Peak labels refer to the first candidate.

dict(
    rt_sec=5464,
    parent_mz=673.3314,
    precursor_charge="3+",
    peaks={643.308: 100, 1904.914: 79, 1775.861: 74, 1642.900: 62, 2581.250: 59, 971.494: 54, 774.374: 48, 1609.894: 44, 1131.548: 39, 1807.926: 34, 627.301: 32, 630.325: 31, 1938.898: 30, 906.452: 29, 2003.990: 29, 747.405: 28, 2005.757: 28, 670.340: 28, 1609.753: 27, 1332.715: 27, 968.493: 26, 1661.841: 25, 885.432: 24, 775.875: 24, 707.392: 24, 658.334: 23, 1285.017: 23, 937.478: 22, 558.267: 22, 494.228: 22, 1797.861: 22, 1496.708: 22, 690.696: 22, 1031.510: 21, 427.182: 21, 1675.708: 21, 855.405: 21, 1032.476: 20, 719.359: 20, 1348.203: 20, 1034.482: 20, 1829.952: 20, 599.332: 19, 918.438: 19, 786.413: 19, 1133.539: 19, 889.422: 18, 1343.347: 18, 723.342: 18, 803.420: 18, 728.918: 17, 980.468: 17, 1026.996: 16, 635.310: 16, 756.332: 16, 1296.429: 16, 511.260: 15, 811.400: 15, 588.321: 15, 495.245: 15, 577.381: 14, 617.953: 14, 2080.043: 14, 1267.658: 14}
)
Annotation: {"803.420": "y(6)", "918.438": "y(7) +D", "1032.476": "y(8) +N", "1131.548": "y(9) +V", "774.374": "y(13)++", "1775.861": "y(15) +DL", "1904.914": "y(16) +E", "558.267": "b(5)", "756.332": "b(7)-H2O", "968.493": "b(9)-H2O"}
Best hit: LEDLSESIVNDFAYM[Oxidation]KK (confidence 99%)
PTMs: oxidation on M15; Molecular formula: C89H140N20O31S; Precursor error: +0.5 ppm; Bond coverage: 8 of 16; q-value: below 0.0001; From protein: Transmembrane emp24 domain-containing protein 10 (TMED10, P49755); Position in protein: 154-170; Observed mass: 2016.972 Da; Order taken from the database: D3-L4, E6-I8, F12-K17

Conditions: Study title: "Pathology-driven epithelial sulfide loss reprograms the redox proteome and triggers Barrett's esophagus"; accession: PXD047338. The material is from Homo sapiens. Sample conditions: material: esophageal biopsy. The protease here was trypsin. Note that the instrument was timsTOF Pro 2.